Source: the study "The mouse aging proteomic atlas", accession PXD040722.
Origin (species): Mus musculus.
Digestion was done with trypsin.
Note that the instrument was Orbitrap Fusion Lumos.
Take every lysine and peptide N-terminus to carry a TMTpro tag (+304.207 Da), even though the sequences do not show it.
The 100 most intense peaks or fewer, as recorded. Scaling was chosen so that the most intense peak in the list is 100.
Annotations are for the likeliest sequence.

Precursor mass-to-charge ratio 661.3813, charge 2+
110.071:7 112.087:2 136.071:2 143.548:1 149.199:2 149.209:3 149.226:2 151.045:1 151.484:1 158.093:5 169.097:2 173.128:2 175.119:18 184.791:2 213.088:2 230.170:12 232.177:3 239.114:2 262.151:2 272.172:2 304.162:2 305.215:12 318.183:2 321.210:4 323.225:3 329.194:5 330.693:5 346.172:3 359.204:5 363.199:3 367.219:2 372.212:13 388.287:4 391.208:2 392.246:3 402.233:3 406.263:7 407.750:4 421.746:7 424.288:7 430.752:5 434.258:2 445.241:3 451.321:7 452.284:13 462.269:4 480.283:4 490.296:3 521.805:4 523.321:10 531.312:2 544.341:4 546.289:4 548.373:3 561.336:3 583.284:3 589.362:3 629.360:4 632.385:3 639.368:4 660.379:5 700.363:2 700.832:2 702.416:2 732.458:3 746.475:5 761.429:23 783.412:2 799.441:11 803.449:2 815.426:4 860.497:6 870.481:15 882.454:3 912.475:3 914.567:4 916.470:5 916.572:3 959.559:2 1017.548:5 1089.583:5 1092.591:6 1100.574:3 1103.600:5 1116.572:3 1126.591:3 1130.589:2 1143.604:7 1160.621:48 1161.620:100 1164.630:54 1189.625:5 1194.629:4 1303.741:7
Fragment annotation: immonium H = 110.071, immonium R-NH3 = 112.087, y1-NH3 = 158.093, y1 = 175.119, y2 = 262.151, whole tag = 305.215, y3-NH3 = 346.172, y3 = 363.199, b4-H2O^2+ = 372.212, b5-H2O^2+ = 421.746, a1 = 424.288, b5^2+ = 430.752, y4-NH3 = 445.241, b1 = 452.284, y4 = 462.269, b6^2+ = 480.283, b7-H2O^2+ = 521.805, b2 = 523.321, y5 = 561.336, a3 = 632.385, b4 = 761.429, y7 = 799.441, b5 = 860.497, y8 = 870.481, b6 = 959.559
Proposed peptide: FAHTVVTSR (0.99)
Modifications: only the fixed ones | Bond coverage: 7 of 8 | Protein match: Inter alpha-trypsin inhibitor, heavy chain 4 (Itih4, A6X935) | Position in protein: 48-56 | Protein's organism: Mus musculus | Neutral mass: 1320.748 Da | Order taken from the database: H3-T4